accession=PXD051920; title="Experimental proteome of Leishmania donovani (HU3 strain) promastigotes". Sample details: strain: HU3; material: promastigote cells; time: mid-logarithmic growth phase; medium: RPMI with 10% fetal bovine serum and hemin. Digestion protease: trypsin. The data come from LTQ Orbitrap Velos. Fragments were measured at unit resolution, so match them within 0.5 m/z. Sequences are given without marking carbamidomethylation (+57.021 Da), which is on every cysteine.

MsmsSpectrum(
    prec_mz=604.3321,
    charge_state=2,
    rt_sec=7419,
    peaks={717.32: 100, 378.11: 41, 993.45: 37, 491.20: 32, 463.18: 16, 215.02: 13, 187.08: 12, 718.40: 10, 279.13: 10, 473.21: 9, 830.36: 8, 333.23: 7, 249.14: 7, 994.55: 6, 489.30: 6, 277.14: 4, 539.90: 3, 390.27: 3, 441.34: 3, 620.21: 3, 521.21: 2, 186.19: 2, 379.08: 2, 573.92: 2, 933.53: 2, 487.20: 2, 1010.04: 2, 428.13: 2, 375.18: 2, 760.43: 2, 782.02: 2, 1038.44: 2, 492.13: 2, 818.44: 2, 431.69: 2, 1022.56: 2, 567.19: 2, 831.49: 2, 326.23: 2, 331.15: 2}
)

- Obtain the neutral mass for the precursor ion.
  1206.650 Da = 2 × (m/z − 1.00728).

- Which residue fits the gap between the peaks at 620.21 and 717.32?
  Between the peaks lies a gap of 97.11, matching proline (P), for which the residue mass is 97.05.

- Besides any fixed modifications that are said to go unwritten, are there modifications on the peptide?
  No modifications to list.

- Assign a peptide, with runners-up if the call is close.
  TIYIPVMTNR
Posterior probability: 99%
Next best: nothing close

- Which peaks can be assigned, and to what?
  187.08 -> a2, 215.02 -> b2, 378.11 -> b3, 379.08 -> b3 13C, 390.27 -> y3, 463.18 -> a4, 473.21 -> b4-H2O, 491.20 -> b4, 492.13 -> b4 13C, 521.21 -> y4, 620.21 -> y5, 717.32 -> y6, 718.40 -> y6 13C, 818.44 -> b7, 830.36 -> y7, 831.49 -> y7 13C, 993.45 -> y8, 994.55 -> y8 13C

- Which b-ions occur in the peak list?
  b2, b3, b4 and b7.